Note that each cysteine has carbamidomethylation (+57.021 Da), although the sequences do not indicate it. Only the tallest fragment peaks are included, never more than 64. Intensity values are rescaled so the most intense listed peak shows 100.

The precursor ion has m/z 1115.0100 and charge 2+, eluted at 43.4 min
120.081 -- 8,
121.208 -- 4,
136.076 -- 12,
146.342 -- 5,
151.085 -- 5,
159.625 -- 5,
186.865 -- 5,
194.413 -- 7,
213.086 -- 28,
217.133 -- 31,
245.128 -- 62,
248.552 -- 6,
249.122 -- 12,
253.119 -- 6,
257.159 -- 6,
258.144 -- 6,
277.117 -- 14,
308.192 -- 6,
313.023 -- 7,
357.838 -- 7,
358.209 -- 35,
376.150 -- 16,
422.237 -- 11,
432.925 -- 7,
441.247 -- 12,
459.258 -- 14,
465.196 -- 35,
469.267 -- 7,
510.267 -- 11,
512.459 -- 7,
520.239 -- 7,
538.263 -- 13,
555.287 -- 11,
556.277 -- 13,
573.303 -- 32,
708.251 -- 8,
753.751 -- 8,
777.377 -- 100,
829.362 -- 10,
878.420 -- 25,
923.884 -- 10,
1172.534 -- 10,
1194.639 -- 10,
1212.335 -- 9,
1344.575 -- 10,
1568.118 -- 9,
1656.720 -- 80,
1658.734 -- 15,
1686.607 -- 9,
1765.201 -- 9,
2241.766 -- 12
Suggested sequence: PFLTNPNTGDMYTPEEFQK (high)
PTMs: none | Elemental formula: C100H145N23O33S | Bond coverage: 9 of 18 | Organism: Homo sapiens
Assignments:
120.081 -- 8 [Imm-F],
121.208 -- 4 [unknown],
136.076 -- 12 [Imm-Y],
146.342 -- 5 [unknown],
151.085 -- 5 [unknown],
159.625 -- 5 [unknown],
186.865 -- 5 [unknown],
194.413 -- 7 [unknown],
213.086 -- 28 [unknown],
217.133 -- 31 [a2],
245.128 -- 62 [b2],
248.552 -- 6 [unknown],
249.122 -- 12 [internal-EF-CO],
253.119 -- 6 [unknown],
257.159 -- 6 [y2-H2O],
258.144 -- 6 [y2-NH3],
277.117 -- 14 [internal-EF],
308.192 -- 6 [unknown],
313.023 -- 7 [unknown],
357.838 -- 7 [unknown],
358.209 -- 35 [b3],
376.150 -- 16 [unknown],
422.237 -- 11 [y3],
432.925 -- 7 [unknown],
441.247 -- 12 [b4-H2O],
459.258 -- 14 [b4],
465.196 -- 35 [unknown],
469.267 -- 7 [unknown],
510.267 -- 11 [unknown],
512.459 -- 7 [unknown],
520.239 -- 7 [unknown],
538.263 -- 13 [unknown],
555.287 -- 11 [b5-H2O],
556.277 -- 13 [b5-NH3],
573.303 -- 32 [b5],
708.251 -- 8 [unknown],
753.751 -- 8 [unknown],
777.377 -- 100 [y6],
829.362 -- 10 [unknown],
878.420 -- 25 [y7],
923.884 -- 10 [unknown],
1172.534 -- 10 [y9],
1194.639 -- 10 [unknown],
1212.335 -- 9 [unknown],
1344.575 -- 10 [y11],
1568.118 -- 9 [unknown],
1656.720 -- 80 [y14],
1658.734 -- 15 [unknown],
1686.607 -- 9 [unknown],
1765.201 -- 9 [unknown],
2241.766 -- 12 [unknown]

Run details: Material from Homo sapiens was analysed. Acquired with HCD fragmentation.